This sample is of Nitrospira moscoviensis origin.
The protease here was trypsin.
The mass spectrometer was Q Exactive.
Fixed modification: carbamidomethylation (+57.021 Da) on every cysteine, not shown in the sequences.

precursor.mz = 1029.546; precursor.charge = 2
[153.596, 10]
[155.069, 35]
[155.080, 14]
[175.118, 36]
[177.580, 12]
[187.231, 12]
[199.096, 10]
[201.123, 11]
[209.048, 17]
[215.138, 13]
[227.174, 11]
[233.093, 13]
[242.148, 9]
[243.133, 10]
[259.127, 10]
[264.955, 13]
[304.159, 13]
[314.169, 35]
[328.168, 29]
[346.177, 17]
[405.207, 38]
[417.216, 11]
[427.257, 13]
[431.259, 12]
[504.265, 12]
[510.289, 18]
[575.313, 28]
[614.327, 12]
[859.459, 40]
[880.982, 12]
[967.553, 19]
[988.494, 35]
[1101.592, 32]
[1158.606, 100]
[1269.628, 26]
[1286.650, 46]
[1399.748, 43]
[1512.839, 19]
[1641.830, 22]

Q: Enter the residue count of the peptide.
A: Peptide length = 19 residues.

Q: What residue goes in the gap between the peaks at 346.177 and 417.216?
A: Gap 71.039: alanine (A), residue mass 71.037.

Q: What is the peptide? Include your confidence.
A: MTLAELLQGLEGQVAVTER 99%

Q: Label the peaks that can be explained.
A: 175.118 (y1), 304.159 (y2), 405.207 (y3), 504.265 (y4), 575.313 (y5), 859.459 (y8), 988.494 (y9), 1101.592 (y10), 1158.606 (y11), 1286.650 (y12), 1399.748 (y13), 1512.839 (y14), 233.093 (b2), 346.177 (b3), 417.216 (b4), 1269.628 (y12-17), 328.168 (b3-18), 201.123 (VT internal), 215.138 (TL internal), 227.174 (LL internal), 242.148 (LQ internal), 243.133 (EL internal), 314.169 (LAE internal)

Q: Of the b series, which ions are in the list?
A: b2, b3 and b4.

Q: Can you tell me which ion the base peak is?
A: The annotation at m/z 1158.606 is y11, which stands for the last 11 residues (GLEGQVAVTER), charge 1+.